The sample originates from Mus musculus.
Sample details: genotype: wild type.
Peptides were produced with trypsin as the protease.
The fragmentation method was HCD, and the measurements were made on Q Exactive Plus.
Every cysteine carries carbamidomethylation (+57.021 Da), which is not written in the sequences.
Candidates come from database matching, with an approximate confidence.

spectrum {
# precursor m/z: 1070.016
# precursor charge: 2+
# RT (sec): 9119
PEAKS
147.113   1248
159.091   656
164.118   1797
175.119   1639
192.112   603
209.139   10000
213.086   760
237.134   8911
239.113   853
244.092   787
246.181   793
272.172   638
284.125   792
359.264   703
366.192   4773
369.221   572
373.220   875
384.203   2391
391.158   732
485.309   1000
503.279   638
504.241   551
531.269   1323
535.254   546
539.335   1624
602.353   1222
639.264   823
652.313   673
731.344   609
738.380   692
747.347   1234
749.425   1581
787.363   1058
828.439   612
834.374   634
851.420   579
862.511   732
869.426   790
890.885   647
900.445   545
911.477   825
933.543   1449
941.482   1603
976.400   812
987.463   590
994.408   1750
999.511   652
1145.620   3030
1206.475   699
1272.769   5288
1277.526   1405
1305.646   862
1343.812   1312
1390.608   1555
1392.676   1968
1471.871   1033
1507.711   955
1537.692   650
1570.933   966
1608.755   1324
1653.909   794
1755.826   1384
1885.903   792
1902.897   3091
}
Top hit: HVFFTDSCPDALFNELVK
Reliability: firm
Modified residues: only the fixed ones; Formula: C98H143N23O29S; Explained intensity: 67%; Backbone bonds with an ion: 14 of 17; Precursor neutral mass: 2138.017 Da; Termini: one end was not made by the enzyme; Order not fixed by the main ion series: H1-V2, P9-D10, N14-E15
Annotation: 209.139 = a(2) | 237.134 = b(2) | 366.192 = b(3)-H2O | 1902.897 = y(16) | 1145.620 = y(10) | 384.203 = b(3) | 1392.676 = y(12) | 994.408 = b(8) | 749.425 = y(6) | 1390.608 = b(12) | 933.543 = y(8) | 1277.526 = b(11) | 1755.826 = y(15) | 1608.755 = y(14) | 531.269 = b(4) | 147.113 = y(1) | 747.347 = b(6) | 602.353 = y(5) | 1507.711 = y(13) | 1305.646 = y(11) | 639.264 = b(11) 2+ | 976.400 = b(8)-H2O | 246.181 = y(2) | 284.125 = int PDA | 244.092 = int NE | 213.086 = int PD | 862.511 = y(7) | 391.158 = int FNE | 359.264 = y(3) | 1206.475 = b(10) | 1537.692 = b(13) | 890.885 = b(15) 2+ | 503.279 = a(4) | 834.374 = b(7)